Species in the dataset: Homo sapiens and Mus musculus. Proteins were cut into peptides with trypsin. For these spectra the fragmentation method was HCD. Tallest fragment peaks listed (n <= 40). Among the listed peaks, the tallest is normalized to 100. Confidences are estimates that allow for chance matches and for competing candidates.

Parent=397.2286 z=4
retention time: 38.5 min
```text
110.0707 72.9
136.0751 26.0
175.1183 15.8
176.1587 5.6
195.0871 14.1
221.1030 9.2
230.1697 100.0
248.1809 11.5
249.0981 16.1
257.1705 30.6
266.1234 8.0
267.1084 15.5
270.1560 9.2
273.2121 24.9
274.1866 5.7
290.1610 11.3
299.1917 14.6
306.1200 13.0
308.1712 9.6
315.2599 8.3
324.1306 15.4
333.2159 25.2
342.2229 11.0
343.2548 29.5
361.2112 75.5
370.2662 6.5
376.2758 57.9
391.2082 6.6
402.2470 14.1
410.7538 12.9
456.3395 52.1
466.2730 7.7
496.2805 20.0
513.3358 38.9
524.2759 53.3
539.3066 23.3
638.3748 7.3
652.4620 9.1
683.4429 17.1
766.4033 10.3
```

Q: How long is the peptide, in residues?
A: A total of 9 residues.

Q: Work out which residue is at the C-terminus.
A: K, that is, lysine.

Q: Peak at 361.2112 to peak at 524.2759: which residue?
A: The gap is 163.0647, which matches tyrosine (Y), residue mass 163.0633.

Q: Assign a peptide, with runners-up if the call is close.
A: (+229.16)-MYIEHGIHK(+229.16)
How sure: 0.99

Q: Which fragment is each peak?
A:
imm H: 110.0707
imm Y: 136.0751
HG internal: 195.0871
whole tag: 230.1697
EH-H2O internal: 249.0981
y2++: 257.1705
EH internal: 267.1084
EHG-H2O internal: 306.1200
HGI internal: 308.1712
EHG internal: 324.1306
a1: 333.2159
y4++: 342.2229
b1: 361.2112
y1: 376.2758
y5++: 410.7538
y6-H2O++: 466.2730
a2: 496.2805
y2: 513.3358
b2: 524.2759
y4: 683.4429
b4: 766.4033
Probably mixed in: (+229.16)-LIPVHQVR (3+), giving y1 175.1183, y2 274.1866, y3 402.2470, b2 456.3395, y4 539.3066, y5 638.3748, b4 652.4620